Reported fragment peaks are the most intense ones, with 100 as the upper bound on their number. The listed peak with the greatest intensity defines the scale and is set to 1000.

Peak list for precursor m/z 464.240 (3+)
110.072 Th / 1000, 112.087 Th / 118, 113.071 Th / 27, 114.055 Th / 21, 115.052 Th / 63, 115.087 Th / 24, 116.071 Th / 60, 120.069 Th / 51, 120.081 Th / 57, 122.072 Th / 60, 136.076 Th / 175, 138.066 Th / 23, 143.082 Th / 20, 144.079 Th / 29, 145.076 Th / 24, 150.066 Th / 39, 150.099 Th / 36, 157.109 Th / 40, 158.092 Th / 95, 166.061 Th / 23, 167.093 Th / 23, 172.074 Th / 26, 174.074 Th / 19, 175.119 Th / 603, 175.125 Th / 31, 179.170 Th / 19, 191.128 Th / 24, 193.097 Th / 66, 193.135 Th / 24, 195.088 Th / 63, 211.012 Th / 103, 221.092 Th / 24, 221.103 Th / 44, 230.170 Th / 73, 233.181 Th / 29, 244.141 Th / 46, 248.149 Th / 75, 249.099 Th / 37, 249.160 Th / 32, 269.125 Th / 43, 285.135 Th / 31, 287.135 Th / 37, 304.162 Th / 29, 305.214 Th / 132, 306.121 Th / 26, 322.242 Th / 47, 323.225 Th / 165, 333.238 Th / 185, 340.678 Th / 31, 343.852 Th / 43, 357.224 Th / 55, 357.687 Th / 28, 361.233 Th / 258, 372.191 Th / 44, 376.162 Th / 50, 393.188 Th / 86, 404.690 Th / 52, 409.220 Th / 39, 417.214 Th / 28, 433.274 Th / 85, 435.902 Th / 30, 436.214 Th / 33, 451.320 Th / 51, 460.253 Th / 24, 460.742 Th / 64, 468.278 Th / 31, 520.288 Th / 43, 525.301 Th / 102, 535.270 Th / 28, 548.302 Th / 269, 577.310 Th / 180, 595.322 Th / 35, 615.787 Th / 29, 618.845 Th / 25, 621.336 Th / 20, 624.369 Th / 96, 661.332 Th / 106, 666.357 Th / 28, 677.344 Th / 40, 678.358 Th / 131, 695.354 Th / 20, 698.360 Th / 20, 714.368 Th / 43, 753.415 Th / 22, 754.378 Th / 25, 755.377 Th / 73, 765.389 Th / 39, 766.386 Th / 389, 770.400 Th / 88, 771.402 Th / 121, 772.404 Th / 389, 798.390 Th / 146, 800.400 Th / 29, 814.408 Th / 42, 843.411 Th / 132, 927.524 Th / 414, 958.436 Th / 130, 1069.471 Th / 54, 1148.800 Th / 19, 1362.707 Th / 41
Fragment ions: 110.07 = H immonium | 175.12 = y1 | 548.30 = b2 | 577.31 = y5 | 136.08 = Y immonium | 843.41 = y7 | 305.21 = tag ion | 958.44 = y8 | 112.09 = R-NH3 immonium | 158.09 = y1-NH3 | 433.27 = b1 | 357.22 = y3 | 244.14 = y2 | 520.29 = y4 | 714.37 = y6 | 814.41 = b4 | 157.11 = y1-H2O | 677.34 = b3 | 436.21 = b5++ | 357.69 = y6++
What it could be:
1. (+304.21)-QDEHGYIS(-18.01)R	90%
Mods: a TMTpro tag on the N-terminus and dehydration on S8
Calculated monoisotopic mass: 1389.6962 Da
Protein match: Heat shock protein beta-1 (HSPB1, P04792)
Organism: Homo sapiens
Residues the ladder does not order: none

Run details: Sample from Homo sapiens. The peptides come from proteins digested with trypsin. Which instrument? Q Exactive HF-X. The peak lists were processed by MaxQuant, which moves fragments of known charge to their 1+ m/z.